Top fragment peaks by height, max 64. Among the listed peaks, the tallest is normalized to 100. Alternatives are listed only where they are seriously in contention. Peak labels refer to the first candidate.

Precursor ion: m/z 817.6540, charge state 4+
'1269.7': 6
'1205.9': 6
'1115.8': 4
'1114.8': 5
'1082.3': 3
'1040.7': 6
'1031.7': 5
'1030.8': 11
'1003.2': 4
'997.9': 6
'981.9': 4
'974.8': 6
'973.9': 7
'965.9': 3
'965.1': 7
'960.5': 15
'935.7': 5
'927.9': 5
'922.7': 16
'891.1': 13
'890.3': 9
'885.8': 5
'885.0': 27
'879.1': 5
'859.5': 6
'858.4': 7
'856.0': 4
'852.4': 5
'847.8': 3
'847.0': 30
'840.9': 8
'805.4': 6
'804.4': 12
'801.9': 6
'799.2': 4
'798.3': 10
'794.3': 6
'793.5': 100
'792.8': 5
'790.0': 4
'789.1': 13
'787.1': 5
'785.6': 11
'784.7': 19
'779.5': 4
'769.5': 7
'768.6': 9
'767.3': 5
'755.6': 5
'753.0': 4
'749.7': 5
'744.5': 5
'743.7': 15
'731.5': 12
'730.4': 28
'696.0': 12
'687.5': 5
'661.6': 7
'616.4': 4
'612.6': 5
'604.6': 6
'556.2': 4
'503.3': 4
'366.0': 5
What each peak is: 730.4 (y7) | 858.4 (y8 +Q) | 890.3 (y16^2) | 1030.8 (y18^2 +LS(ph)) | 743.7 (y20^3 +PA) | 885.0 (y23^3 +SRT(ph)) | 922.7 (y24^3 +L) | 960.5 (y25^3 +L) | 503.3 (b4) | 804.4 (b20^3) | 847.0 (b21^3 +Q) | 612.6 (b11-H3PO4^2) | 696.0 (b12-H3PO4^2) | 793.5 (precursor-H3PO4^4) | 731.5 (y7 isotope)
Ranking:
1) M(ox)NQLLSRT(ph)PALS(ph)PQRPLTTQQPQSGTLK, 0.65
2) M(ox)NQLLS(ph)RTPALS(ph)PQRPLTTQQPQSGTLK, 0.25
The site of the modification is ambiguous.
Source protein: Synapsin-2 (Syn2, Q64332)
Species: Mus musculus
Observed mass: 3266.587 Da

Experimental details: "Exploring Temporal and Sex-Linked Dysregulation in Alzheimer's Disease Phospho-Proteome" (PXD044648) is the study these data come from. In terms of species, the sample is from Mus musculus. Digestion protease: trypsin. The spectra come from LTQ Orbitrap Elite, and fragmentation was by CID. Fragment tolerance: 0.5 m/z.